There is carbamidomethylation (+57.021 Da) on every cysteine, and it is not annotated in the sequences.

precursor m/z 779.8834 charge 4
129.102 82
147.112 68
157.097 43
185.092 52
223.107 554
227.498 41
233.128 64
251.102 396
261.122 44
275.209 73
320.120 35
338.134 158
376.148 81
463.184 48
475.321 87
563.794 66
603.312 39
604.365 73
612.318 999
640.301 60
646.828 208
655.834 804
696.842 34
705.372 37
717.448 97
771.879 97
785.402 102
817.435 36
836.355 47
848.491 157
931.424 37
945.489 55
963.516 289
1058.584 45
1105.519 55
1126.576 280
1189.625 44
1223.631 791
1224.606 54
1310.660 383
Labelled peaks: 785.402 (y6); 771.879 (b13-H2O^2+); 640.301 (b10^2+); 705.372 (b6); 696.842 (b11^2+)
Putative peptide: NRPSHIWLCDLPATSLNDQLPQHTFR (prob. 60%)
Precursor neutral mass: 3115.504 Da

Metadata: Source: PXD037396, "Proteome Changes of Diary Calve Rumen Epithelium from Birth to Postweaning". The origin of the sample is Bos taurus. Experimental condition: strain: Holstein; material: rumen epithelium. Peptides were produced with trypsin as the protease. The measurements used Q Exactive HF as the mass spectrometer and HCD for fragmentation.